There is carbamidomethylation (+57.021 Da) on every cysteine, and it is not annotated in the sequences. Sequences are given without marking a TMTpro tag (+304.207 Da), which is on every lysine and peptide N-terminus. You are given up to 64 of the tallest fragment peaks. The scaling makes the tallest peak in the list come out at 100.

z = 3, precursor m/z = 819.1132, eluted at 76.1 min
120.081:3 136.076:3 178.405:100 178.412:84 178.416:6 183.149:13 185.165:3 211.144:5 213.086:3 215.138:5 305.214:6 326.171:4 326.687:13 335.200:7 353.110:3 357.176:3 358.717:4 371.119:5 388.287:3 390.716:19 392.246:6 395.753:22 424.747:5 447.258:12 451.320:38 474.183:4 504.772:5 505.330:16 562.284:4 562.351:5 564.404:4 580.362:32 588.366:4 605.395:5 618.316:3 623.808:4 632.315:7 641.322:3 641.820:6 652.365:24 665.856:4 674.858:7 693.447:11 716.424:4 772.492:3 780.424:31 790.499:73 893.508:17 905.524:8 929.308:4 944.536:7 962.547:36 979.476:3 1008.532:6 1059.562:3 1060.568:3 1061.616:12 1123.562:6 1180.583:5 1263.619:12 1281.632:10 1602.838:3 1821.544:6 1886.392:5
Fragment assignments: 183.149 (int(PL-28)), 211.144 (int(PL)), 213.086 (int(DP)), 215.138 (int(TL)), 305.214 (tag ion), 326.171 (int(DPL)), 357.176 (int(QLD)), 392.246 (b1), 395.753 (y4^2), 451.320 (y1), 505.330 (b2), 562.351 (y2-18), 580.362 (y2), 588.366 (b3-64), 652.365 (b3), 693.447 (y3), 716.424 (b4-64), 772.492 (y4-18), 780.424 (b4), 790.499 (y4), 893.508 (b5), 905.524 (y5), 944.536 (y6-18), 962.547 (y6), 1008.532 (b6), 1059.562 (b7-64), 1060.568 (b7-64 13C), 1061.616 (y7), 1123.562 (b7), 1180.583 (b8), 1263.619 (b9-18), 1281.632 (b9)
Proposed sequence: SLM(ox)QLDDGTLVGDPLEK
ID confidence: 99%
Mods: oxidation on M3
Precursor mass error: +0.2 ppm
Source protein: Endoplasmic reticulum transmembrane helix translocase (ATP13A1, Q9HD20)
Location: 576-592
Neutral mass: 2454.318 Da
Peptide ends: one end was not made by the enzyme
Residues whose order the peaks leave open: none

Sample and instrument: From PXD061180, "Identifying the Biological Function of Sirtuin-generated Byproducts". The sample under study is from Homo sapiens. Recorded for this sample: strain: HCT116; material: cell lysate; extract: soluble fraction after 48-58 °C heat gradient; multiplexed treatments: water control, O-acetyl-ADP-ribose, ADP-ribose, nicotinamide, NAD, AMP (1 mM each). Digest: trypsin. Acquired on Orbitrap Fusion Lumos with HCD.